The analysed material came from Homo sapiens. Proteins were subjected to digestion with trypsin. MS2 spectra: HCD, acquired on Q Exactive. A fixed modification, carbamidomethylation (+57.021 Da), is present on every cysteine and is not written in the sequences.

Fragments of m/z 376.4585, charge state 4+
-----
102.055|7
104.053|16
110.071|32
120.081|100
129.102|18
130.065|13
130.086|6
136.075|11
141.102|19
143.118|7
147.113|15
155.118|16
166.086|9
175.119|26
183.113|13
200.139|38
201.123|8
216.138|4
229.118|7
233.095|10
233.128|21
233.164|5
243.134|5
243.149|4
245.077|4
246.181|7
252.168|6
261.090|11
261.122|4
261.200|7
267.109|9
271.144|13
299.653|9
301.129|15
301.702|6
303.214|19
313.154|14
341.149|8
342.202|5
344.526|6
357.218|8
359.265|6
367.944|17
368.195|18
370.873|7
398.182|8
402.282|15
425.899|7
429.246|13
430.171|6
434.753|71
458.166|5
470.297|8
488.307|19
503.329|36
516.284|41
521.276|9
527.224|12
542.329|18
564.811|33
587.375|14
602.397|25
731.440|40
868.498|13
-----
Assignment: NIFPYHEVTVKR
Posterior probability: 99%
Modified residues: none
Formula: C70H107N19O18
Theoretical neutral mass: 1501.8041 Da
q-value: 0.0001
Organism: Homo sapiens
Neutral mass: 1501.805 Da
Residues the ladder does not order: N1-I2
Peaks accounted for: immonium E (102.06); immonium H (110.07); immonium F (120.08); immonium Y (136.08); y1 (175.12); int(VT-H2O) (183.11); a2 (200.14); int(VT) (201.12); int(EV) (229.12); int(PY-CO) (233.13); y4(2+) (252.17); int(PY) (261.12); int(HE) (267.11); int(YH) (301.13); y5(2+) (301.70); y2 (303.21); y8(3+) (344.53); y6-H2O(2+) (357.22); int(PYH) (398.18); y3 (402.28); y10(3+) (425.90); int(YHE) (430.17); y7(2+) (434.75); y4 (503.33); y8(2+) (516.28); int(IFPY) (521.28); int(PYHE) (527.22); y9(2+) (564.81); y5 (602.40); y6 (731.44); y7 (868.50)